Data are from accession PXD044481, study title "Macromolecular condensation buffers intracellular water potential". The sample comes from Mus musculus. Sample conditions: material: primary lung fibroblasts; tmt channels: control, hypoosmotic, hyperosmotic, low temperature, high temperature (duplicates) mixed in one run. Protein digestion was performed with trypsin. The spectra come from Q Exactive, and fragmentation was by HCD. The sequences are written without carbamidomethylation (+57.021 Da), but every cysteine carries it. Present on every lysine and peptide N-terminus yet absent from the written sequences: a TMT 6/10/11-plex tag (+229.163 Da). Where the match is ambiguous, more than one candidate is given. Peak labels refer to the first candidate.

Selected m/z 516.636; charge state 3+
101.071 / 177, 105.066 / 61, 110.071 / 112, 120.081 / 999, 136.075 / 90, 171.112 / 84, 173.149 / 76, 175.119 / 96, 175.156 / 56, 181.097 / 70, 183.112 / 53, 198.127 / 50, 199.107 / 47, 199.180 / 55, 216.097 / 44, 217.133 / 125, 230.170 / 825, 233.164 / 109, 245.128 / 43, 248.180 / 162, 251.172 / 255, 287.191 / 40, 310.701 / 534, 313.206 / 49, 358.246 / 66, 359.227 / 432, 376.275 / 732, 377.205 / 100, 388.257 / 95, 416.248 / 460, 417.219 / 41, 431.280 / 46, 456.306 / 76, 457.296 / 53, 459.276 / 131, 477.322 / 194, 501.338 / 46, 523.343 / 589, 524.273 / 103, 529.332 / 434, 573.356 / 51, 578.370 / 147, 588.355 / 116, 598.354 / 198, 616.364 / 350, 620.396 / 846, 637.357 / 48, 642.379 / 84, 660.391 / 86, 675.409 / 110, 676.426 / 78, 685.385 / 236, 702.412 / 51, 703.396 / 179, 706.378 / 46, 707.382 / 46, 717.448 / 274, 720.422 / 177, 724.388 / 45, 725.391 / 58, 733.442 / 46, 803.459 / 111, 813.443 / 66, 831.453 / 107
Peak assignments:
101.071 → imm. Q
120.081 → imm. F
216.097 → SQ internal
217.133 → PF-28 internal
230.170 → whole tag
245.128 → PF internal
310.701 → y3(2+)
359.227 → y4(2+)
376.275 → y1
388.257 → a1
416.248 → b1
501.338 → a2
523.343 → y2
529.332 → b2
598.354 → b3-18
616.364 → b3
620.396 → y3
685.385 → b4-18
703.396 → b4
717.448 → y4
803.459 → a5
813.443 → b5-18
831.453 → b5
Possible identities:
1. WLSSQPPFK (99%)
Mods: only the fixed ones
Chemical formula: C69[13C]8H116N14[15N]2O17
Monoisotopic mass: 1546.8913 Da
Intensity explained: 70%
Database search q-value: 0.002
Protein: Cyclin-T1 (Ccnt1, Q9QWV9)
Protein positions: 334-342
Species: Mus musculus
Neutral mass: 1546.886 Da
Residues the ladder does not order: none